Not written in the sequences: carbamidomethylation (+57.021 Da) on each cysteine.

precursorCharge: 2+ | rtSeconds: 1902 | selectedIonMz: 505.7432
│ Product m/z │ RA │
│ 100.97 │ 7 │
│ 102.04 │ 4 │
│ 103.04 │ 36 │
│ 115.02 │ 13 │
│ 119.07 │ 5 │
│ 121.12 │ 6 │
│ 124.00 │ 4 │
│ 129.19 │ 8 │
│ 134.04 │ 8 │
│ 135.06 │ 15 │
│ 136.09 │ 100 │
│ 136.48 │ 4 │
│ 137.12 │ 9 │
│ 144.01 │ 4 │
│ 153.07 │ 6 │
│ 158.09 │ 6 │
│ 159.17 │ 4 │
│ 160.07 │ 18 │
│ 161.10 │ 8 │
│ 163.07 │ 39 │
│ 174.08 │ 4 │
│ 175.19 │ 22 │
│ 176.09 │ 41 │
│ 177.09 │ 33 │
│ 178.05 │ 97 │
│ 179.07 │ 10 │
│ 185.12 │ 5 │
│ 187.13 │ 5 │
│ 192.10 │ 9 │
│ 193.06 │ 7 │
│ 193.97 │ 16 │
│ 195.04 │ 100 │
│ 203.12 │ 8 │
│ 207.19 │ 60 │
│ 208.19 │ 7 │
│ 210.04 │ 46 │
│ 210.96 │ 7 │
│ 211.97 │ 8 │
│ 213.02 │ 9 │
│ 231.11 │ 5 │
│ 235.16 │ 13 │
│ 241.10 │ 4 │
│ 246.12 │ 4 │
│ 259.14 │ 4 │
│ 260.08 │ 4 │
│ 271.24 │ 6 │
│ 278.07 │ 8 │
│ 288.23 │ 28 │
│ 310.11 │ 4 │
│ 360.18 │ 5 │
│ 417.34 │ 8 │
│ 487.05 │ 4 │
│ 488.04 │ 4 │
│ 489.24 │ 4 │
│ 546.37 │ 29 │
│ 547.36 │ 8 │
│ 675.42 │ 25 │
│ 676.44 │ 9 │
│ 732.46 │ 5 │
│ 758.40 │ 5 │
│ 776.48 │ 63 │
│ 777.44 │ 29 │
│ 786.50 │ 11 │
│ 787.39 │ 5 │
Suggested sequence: AYTEEELR - 0.99
Modified residues: none; Elemental formula: C43H67N11O17; Precursor mass error: +0.2 ppm; Bond coverage: 6 of 7; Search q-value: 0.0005; Order taken from the database: A1-Y2
What each peak is: 136.09 is imm Y, 158.09 is y1-NH3, 175.19 is y1, 207.19 is a2, 235.16 is b2, 271.24 is y2-NH3, 288.23 is y2, 417.34 is y3, 546.37 is y4, 547.36 is y4 M+1, 675.42 is y5, 676.44 is y5 M+1, 758.40 is y6-H2O, 776.48 is y6, 777.44 is y6 M+1

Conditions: The digestion used trypsin. Fragmentation mode: HCD. Low-resolution MS/MS; allow 0.5 m/z on fragment masses.